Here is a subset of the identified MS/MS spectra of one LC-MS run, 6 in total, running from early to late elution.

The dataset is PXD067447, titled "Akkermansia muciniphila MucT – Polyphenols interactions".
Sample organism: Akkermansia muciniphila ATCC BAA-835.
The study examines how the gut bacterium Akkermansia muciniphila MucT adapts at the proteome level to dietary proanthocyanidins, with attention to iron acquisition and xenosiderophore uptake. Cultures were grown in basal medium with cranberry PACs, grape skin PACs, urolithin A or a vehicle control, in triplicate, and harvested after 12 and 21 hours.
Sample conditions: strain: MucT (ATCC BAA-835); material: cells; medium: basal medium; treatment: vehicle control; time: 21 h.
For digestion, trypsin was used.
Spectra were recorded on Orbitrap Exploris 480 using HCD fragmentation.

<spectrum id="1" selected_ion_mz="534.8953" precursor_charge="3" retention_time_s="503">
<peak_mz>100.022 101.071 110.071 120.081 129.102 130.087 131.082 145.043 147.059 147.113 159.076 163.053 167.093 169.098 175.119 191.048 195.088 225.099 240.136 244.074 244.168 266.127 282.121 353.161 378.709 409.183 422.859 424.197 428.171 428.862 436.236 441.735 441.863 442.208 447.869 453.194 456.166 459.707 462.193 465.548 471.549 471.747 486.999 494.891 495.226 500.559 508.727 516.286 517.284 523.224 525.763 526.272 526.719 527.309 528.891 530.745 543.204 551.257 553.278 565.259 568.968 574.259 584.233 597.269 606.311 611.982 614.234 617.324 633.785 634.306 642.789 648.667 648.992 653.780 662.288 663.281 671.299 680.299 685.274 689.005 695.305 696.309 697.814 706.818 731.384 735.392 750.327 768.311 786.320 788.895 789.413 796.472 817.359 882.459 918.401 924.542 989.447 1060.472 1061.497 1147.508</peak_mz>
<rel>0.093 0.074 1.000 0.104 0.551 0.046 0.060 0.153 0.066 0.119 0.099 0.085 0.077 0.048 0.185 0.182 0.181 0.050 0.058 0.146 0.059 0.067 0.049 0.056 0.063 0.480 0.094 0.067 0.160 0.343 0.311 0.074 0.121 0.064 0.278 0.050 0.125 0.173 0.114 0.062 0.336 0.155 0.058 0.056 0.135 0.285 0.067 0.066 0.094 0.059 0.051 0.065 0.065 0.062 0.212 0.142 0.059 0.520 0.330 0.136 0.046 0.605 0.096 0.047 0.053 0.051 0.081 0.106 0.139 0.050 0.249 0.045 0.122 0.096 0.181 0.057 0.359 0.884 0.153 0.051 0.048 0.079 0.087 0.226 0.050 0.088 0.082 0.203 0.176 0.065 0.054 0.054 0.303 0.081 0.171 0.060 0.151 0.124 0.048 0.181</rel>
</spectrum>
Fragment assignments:
175.119	y(1) +R
436.236	y(3) +FN
551.257	y(4) +D
680.299	y(5) +E
817.359	y(6) +H
409.183	y(6)++
918.401	y(7) +T
459.707	y(7)++
989.447	y(8) +A
495.226	y(8)++
1060.472	y(9) +A
530.745	y(9)++
1147.508	y(10) +S
574.259	y(10)++
642.789	y(11)++ +H
671.299	y(12)++ +G
447.869	y(12)+++
706.818	y(13)++ +A
471.549	y(13)+++
750.327	y(14)++ +S
500.559	y(14)+++
191.048	b(2) +CS
456.166	b(5) +AGH
543.204	b(6) +S
614.234	b(7) +A
685.274	b(8) +A
786.320	b(9) +T
462.193	b(10)++ +H
526.719	b(11)++ +E
584.233	b(12)++ +D
662.288	y(5)-H2O
663.281	y(5)-NH3
565.259	y(10)-H2O++
633.785	y(11)-H2O++
697.814	y(13)-H2O++
244.074	b(3)-H2O
768.311	b(9)-H2O
163.053	a(2)
428.171	a(5)
528.891	prec-H2O+++
131.082	int(SA-CO)
159.076	int(SA)
167.093	int(GH-CO)
195.088	int(GH)
225.099	int(HS)
266.127	int(AGH)
282.121	int(GHS)
110.071	Imm-H
120.081	Imm-F
Proposed peptide: CSAGHSAATHEDFNR
How sure: 0.99
Modified residues: none | Molecular formula: C64H95N23O24S | Mass error: -0.0 ppm | Species: Akkermansia muciniphila

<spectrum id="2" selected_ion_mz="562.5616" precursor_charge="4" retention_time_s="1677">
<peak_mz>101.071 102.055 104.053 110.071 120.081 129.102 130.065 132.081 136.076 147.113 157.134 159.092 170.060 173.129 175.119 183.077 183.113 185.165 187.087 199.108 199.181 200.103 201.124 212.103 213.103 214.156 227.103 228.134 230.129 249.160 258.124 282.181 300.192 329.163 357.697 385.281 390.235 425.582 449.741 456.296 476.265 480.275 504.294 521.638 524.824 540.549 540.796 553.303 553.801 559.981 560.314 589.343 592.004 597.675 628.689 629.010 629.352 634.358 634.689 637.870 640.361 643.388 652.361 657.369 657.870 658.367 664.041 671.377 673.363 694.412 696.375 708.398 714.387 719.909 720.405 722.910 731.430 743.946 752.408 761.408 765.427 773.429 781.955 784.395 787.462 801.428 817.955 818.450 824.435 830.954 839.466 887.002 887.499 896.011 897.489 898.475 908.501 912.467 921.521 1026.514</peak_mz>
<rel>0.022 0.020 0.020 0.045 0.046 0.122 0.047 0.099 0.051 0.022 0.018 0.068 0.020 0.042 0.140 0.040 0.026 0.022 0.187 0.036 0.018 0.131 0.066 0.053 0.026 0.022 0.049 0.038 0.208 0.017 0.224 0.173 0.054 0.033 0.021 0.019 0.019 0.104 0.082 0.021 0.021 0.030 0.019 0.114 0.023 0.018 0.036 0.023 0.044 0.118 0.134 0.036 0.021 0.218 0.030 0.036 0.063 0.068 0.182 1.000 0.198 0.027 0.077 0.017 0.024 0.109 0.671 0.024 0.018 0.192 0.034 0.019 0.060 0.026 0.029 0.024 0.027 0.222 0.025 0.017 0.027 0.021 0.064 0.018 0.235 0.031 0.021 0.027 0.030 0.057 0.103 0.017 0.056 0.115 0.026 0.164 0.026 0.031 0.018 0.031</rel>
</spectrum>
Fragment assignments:
175.119	y(1) +R
504.294	y(8)++
731.430	y(12)++
781.955	y(13)++ +T
521.638	y(13)+++
839.466	y(14)++ +D
559.981	y(14)+++
896.011	y(15)++ +I
597.675	y(15)+++
640.361	y(16)+++ +Q
664.041	y(17)+++ +A
258.124	b(2) +AW
329.163	b(3) +A
722.910	y(12)-NH3++
830.954	y(14)-NH3++
887.002	y(15)-H2O++
887.499	y(15)-NH3++
230.129	a(2)
101.071	Imm-Q
110.071	Imm-H
159.092	Imm-W
560.314	y(14)+++ isotope
Proposed peptide: AWAQIDTNALRHNLNVVRR
How sure: 0.99
Modified residues: none | Molecular formula: C97H159N35O27 | Mass error: +1.3 ppm | Species: Akkermansia muciniphila

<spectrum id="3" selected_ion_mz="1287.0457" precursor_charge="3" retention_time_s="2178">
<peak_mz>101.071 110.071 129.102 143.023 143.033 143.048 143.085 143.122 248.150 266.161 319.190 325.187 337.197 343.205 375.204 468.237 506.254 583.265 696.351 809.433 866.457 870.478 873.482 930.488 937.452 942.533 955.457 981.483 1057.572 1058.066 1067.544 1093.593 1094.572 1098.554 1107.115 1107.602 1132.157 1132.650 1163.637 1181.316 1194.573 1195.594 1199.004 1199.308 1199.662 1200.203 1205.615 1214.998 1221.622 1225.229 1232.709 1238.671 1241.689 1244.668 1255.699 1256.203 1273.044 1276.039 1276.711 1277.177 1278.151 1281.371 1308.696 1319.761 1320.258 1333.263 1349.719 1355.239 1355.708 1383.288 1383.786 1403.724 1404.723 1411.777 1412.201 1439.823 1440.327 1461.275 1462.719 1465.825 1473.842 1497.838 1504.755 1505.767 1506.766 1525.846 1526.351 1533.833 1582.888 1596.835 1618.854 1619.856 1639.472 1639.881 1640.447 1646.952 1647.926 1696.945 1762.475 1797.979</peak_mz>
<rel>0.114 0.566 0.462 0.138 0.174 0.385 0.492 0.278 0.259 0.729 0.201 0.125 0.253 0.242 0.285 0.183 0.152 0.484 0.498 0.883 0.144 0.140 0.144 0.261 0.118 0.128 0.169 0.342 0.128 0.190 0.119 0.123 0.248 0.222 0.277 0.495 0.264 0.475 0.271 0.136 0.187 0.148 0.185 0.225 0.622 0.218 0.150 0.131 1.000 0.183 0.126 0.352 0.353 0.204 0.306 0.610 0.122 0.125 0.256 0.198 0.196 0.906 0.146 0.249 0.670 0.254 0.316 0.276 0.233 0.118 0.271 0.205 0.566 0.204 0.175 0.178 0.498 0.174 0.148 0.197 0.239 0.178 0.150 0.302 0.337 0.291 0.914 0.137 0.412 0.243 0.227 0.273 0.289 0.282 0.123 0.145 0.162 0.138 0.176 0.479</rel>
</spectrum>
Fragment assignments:
873.482	y(8)
930.488	y(9) +G
1067.544	y(10) +H
1221.622	y(12) +PG
1349.719	y(13) +K
1533.833	y(15) +AI
1646.952	y(16) +I
1132.157	y(22)++
1383.288	y(27)++
1439.823	y(28)++ +L
1525.846	y(30)++ +GD
266.161	b(2) +HK
337.197	b(3) +A
468.237	b(4) +M
583.265	b(5) +D
696.351	b(6) +L
809.433	b(7) +I
866.457	b(8) +G
981.483	b(9) +D
1094.572	b(10) +L
1195.594	b(11) +T
1308.696	b(12) +L
1596.835	b(15) +CGK
1057.572	b(20)++
1107.115	b(21)++ +V
1163.637	b(22)++ +I
1255.699	b(24)++ +AI
1319.761	b(25)++ +K
129.102	y(1)-H2O
248.150	b(2)-H2O
319.190	b(3)-H2O
1762.475	b(34)-NH3++
1281.371	prec-NH3+++
110.071	Imm-H
1058.066	b(20)++ isotope
1132.650	y(22)++ isotope
1256.203	b(24)++ isotope
1320.258	b(25)++ isotope
1383.786	y(27)++ isotope
1440.327	y(28)++ isotope
1526.351	y(30)++ isotope
Proposed peptide: HKAMDLIGDLTLCGKPILGHVIAIKPGHGPNTELTAK
How sure: 0.99
Modified residues: none | Molecular formula: C172H288N48O48S2 | Mass error: +3.6 ppm | Species: Akkermansia muciniphila

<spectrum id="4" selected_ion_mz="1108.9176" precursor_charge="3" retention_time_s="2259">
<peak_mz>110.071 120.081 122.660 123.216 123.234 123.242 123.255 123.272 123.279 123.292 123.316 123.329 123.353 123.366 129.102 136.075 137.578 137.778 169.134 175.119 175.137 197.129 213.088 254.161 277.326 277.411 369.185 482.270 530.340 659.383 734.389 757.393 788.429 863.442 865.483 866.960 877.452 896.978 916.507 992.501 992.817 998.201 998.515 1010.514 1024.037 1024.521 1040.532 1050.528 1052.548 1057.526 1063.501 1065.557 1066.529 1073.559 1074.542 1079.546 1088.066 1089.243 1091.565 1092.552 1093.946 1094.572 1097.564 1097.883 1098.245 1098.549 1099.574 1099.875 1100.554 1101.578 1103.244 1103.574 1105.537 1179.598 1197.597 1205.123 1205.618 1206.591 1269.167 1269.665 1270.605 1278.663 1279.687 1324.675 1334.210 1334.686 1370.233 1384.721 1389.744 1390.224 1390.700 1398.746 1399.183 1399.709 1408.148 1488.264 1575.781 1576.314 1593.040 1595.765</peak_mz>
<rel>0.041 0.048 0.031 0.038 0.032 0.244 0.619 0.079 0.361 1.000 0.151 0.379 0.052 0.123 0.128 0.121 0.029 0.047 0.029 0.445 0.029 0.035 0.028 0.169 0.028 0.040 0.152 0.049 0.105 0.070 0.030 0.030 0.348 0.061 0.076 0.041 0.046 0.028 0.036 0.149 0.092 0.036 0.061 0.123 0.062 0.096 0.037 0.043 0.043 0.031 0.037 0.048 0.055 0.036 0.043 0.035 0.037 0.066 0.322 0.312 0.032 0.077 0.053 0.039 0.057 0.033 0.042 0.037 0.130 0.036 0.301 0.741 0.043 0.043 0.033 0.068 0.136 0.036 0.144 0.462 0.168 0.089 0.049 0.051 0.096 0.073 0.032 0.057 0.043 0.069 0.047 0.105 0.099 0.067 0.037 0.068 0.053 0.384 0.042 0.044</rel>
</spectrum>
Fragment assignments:
175.119	y(1) +R
530.340	y(4) +NLK
659.383	y(5) +E
788.429	y(6) +E
1066.529	y(8) +YD
1179.598	y(9) +I
1278.663	y(10) +V
1595.765	y(13) +GME
1205.123	y(21)++
916.507	b(8)
865.483	b(16)++
1024.037	b(19)++ +GME
1073.559	b(20)++ +V
1269.167	b(23)++ +IYD
1575.781	b(28)++
1390.700	y(11)-NH3
1324.675	b(24)-H2O++
1103.244	prec-NH3+++
120.081	Imm-F
136.075	Imm-Y
1103.574	prec-NH3+++ isotope
1205.618	y(21)++ isotope
Proposed peptide: IGYPVMVRPSFVLGGRGMEVIYDEENLKR
How sure: 0.90
Modified residues: none | Molecular formula: C149H238N40O42S2 | Mass error: +4.5 ppm

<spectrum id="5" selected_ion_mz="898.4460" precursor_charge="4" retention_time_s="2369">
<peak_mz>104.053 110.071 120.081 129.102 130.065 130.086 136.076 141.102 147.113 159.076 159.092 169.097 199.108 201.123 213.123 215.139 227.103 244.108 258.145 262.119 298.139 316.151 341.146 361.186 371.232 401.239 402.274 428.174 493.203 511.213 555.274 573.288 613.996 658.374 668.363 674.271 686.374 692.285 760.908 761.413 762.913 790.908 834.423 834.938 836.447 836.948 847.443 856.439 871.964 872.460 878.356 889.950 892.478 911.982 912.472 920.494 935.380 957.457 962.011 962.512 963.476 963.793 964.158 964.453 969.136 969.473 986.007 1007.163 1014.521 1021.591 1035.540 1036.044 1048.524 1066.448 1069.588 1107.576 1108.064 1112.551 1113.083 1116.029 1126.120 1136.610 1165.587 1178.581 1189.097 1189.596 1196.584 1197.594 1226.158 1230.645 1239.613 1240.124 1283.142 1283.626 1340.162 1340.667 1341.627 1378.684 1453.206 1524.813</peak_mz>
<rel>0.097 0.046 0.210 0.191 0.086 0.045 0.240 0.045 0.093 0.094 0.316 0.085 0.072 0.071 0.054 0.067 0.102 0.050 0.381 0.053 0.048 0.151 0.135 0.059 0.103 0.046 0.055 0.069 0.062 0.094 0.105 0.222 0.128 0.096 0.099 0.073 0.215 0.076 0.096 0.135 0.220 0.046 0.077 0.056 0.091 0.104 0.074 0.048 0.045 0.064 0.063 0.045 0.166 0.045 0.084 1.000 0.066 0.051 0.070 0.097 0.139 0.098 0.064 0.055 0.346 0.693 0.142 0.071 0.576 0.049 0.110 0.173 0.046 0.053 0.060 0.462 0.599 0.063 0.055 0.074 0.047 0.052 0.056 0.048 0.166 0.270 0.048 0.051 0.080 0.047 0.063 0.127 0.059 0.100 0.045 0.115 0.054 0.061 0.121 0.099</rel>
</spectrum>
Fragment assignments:
147.113	y(1) +K
402.274	y(4) +AAL
1021.591	y(9)
1136.610	y(10) +D
1524.813	y(13) +PYK
762.913	y(13)++
836.447	y(14)++ +F
871.964	y(15)++ +A
920.494	y(16)++ +P
613.996	y(16)+++
986.007	y(17)++ +M
1014.521	y(18)++ +G
1107.576	y(19)++ +W
1189.097	y(20)++ +Y
1239.613	y(21)++ +T
1283.142	y(22)++ +S
1340.162	y(23)++ +N
1453.206	y(25)++ +PE
969.136	y(25)+++
159.076	b(2) +TG
258.145	b(3) +V
371.232	b(4) +L
573.288	b(6) +SD
686.374	b(7) +I
912.472	b(9) +PE
129.102	y(1)-H2O
130.086	y(1)-NH3
911.982	y(16)-NH3++
555.274	b(6)-H2O
668.363	b(7)-H2O
1196.584	b(12)-H2O
658.374	a(7)
1197.594	prec+++
141.102	int(PA-CO)
169.097	int(PA)
199.108	int(PE-CO)
201.123	int(LS)
227.103	int(PE)
244.108	int(WG)
298.139	int(LSD-H2O)
316.151	int(LSD)
341.146	int(PEN)
692.285	int(PENSTY)
104.053	Imm-M
120.081	Imm-F
136.076	Imm-Y
159.092	Imm-W
836.948	y(14)++ isotope
872.460	y(15)++ isotope
969.473	y(25)+++ isotope
1189.596	y(20)++ isotope
1240.124	y(21)++ isotope
1340.667	y(23)++ isotope
Proposed peptide: TGVLSDIPENSTYWGMPAFPYKDATRQYAALK
How sure: 0.99
Modified residues: none | Molecular formula: C164H244N40O49S | Mass error: -0.1 ppm | Species: Akkermansia muciniphila

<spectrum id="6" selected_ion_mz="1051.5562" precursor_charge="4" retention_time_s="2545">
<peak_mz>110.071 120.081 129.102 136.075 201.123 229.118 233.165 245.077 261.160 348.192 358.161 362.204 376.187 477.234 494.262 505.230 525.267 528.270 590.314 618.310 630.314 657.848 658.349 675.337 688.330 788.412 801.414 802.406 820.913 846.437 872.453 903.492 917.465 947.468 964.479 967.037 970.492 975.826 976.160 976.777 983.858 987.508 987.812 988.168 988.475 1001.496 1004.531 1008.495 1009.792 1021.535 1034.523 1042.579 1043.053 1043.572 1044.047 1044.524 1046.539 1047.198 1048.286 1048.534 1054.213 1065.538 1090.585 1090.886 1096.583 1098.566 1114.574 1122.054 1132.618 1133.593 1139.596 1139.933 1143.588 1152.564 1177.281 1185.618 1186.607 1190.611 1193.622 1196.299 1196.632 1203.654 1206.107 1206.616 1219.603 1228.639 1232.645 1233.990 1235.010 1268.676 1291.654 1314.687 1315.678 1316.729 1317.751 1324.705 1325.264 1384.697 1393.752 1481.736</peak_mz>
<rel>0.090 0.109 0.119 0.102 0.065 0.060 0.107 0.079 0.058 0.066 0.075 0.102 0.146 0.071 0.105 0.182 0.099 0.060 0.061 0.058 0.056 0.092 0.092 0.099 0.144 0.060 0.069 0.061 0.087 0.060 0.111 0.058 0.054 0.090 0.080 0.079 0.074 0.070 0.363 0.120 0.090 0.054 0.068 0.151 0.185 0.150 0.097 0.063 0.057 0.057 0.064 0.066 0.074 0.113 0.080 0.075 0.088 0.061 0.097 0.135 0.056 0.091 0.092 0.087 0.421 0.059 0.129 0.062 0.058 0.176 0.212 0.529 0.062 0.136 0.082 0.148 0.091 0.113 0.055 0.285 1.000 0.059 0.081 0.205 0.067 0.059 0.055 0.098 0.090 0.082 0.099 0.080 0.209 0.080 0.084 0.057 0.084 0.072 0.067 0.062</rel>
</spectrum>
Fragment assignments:
903.492	y(8)
1004.531	y(9) +T
1132.618	y(10) +K
1203.654	y(11) +A
1316.729	y(12) +L
261.160	b(2) +LF
376.187	b(3) +D
505.230	b(4) +E
618.310	b(5) +L
675.337	b(6) +G
788.412	b(7) +I
917.465	b(8) +E
129.102	y(1)-H2O
987.508	y(9)-NH3
494.262	y(9)-NH3++
233.165	a(2)
348.192	a(3)
477.234	a(4)
590.314	a(5)
110.071	Imm-H
120.081	Imm-F
136.075	Imm-Y
Proposed peptide: LFDELGIEPEIYHLNEAHGLAAAFHVLAKTGSVEEVRK
How sure: 0.90
Modified residues: none | Molecular formula: C191H296N50O57 | Mass error: +3.7 ppm | Species: Akkermansia muciniphila